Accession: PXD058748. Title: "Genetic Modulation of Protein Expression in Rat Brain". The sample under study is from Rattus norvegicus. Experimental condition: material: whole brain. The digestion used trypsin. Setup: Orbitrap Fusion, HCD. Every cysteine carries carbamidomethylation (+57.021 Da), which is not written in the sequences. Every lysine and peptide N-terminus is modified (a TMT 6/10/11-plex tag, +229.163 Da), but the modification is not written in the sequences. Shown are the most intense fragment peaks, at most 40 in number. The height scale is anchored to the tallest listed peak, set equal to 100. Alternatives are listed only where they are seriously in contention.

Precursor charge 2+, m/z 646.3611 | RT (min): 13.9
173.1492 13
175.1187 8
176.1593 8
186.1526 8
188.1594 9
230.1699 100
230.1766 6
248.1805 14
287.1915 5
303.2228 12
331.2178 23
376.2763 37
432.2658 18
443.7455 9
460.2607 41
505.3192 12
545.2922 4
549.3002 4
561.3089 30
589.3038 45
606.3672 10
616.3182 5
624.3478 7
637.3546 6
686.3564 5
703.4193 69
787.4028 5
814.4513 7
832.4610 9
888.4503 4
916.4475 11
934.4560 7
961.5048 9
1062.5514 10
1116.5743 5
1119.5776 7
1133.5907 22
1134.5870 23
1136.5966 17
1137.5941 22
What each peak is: y1 +K 376.2763, y2 +E 505.3192, y3 +T 606.3672, y4 +P 703.4193, y5 +E 832.4610, y6 +E 961.5048, b1 +T 331.2178, b2 +E 460.2607, b3 +E 589.3038, b4 +P 686.3564, b5 +T 787.4028, b6 +E 916.4475, y5-H2O 814.4513, a1 303.2228, a2 432.2658, a3 561.3089, a6 888.4503, p-H2O++ 637.3546, tag ion 230.1699
Best hit: TEEPTEK
How sure: very high
Other candidates: -
Formula: C50[13C]8H96N10[15N]2O20; Calculated mass: 1290.7073 Da; Mass error: +0.3 ppm; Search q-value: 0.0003; Protein: Unconventional myosin-Va (Myo5a, Q9QYF3); Residues: 1140-1146; Measured neutral mass: 1290.708 Da; Residues the ladder does not order: none